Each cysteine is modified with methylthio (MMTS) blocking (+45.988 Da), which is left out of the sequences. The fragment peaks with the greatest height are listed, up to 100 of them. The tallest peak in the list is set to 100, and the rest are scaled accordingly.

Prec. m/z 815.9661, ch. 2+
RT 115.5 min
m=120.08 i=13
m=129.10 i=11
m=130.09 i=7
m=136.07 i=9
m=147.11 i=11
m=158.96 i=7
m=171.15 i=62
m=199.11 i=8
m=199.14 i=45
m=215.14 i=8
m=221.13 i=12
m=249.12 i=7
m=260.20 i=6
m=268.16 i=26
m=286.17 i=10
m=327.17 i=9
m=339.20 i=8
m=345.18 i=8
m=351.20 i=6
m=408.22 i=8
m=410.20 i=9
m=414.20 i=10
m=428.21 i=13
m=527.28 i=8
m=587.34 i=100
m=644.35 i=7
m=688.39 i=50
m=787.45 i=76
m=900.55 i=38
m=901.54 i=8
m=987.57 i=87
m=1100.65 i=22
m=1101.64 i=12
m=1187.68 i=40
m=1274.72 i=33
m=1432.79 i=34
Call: VVSASSLSIVTPTEIK (almost certain)
Mods: none; Formula: C72H127N17O25; Theoretical neutral mass: 1629.9189 Da; Backbone bonds with an ion: 12 of 15; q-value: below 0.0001
Labelled peaks: 129.10 [y1-H2O], 130.09 [y1-NH3], 147.11 [y1], 171.15 [a2], 199.11 [int. TP], 199.14 [b2], 260.20 [y2], 268.16 [b3-H2O], 286.17 [b3], 339.20 [b4-H2O], 345.18 [int. VSAS], 587.34 [y5], 644.35 [b7], 688.39 [y6], 787.45 [y7], 900.55 [y8], 987.57 [y9], 1100.65 [y10], 1187.68 [y11], 1274.72 [y12], 1432.79 [y14]

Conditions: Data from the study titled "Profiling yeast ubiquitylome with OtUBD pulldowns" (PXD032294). Species of origin: Saccharomyces cerevisiae. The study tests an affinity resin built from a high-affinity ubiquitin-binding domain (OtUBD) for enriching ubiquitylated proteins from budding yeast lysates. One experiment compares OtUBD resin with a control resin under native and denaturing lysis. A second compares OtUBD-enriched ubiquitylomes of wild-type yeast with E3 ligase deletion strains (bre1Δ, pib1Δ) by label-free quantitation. Sample details: material: whole cell lysate, affinity pulldown eluate; medium: YPD; time: mid-exponential phase. Proteolysis: trypsin. Mass spectrometer used: Q Exactive.